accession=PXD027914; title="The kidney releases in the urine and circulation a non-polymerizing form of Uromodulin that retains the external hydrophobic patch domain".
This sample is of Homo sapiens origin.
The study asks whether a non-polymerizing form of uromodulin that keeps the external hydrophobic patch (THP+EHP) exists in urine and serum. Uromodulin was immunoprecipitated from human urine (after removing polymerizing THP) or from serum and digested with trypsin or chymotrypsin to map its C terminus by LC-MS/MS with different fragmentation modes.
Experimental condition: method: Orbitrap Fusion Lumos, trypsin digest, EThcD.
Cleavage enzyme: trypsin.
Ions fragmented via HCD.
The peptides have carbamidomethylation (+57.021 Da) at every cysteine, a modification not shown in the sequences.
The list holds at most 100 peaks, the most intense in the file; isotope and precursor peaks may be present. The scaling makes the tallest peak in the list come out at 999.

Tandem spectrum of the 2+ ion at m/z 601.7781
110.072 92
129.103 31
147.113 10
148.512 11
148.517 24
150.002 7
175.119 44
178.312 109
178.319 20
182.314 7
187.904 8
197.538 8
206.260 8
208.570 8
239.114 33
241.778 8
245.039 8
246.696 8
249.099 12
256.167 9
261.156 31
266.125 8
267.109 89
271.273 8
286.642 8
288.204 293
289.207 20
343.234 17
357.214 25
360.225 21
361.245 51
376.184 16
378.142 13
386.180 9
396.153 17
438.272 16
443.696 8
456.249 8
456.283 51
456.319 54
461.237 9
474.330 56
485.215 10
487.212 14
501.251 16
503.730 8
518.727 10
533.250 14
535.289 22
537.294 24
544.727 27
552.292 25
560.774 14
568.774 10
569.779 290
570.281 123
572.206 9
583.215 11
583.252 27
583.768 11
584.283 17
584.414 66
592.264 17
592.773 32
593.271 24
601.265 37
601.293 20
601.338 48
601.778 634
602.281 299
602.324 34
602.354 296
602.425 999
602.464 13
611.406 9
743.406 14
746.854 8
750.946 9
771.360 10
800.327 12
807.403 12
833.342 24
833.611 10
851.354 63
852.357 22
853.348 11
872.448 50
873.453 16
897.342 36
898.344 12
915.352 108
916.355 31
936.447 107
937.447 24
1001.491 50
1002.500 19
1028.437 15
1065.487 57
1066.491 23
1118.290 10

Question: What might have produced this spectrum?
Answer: HEEEM[Oxidation]KDLR
How sure: very strong

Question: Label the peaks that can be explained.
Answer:
  110.07 immonium H
  175.12 y1
  239.11 a2
  249.10 b2-H2O
  267.11 b2
  288.20 y2
  289.21 y2 iso1
  357.21 internal KDL
  378.14 b3-H2O
  396.15 b3
  501.25 y8-CH4SO(2+)
  533.25 y8(2+)
  569.78 parent-CH4SO(2+)
  570.28 parent-CH4SO(2+) iso1
  592.77 parent-H2O(2+)
  593.27 parent-H2O(2+) iso1
  601.78 parent(2+)
  602.28 parent(2+) iso1
  743.41 y6-CH4SO
  800.33 b6
  807.40 y6
  851.35 b7-CH4SO
  852.36 b7-CH4SO iso1
  872.45 y7-CH4SO
  873.45 y7-CH4SO iso1
  897.34 b7-H2O
  898.34 b7-H2O iso1
  915.35 b7
  916.36 b7 iso1
  936.45 y7
  937.45 y7 iso1
  1001.49 y8-CH4SO
  1002.50 y8-CH4SO iso1
  1028.44 b8
  1065.49 y8
  1066.49 y8 iso1

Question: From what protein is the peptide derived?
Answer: Keratin, type I cytoskeletal 10 (KRT10, P13645), residues 287 to 295.

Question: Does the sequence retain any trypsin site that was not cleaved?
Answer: 1 missed: after K6.

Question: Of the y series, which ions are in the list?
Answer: y1, y2, y6, y7 and y8.

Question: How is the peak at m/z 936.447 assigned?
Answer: At m/z 936.447 the ion is y7, which denotes the last 7 residues (EEMKDLR), charge 1+.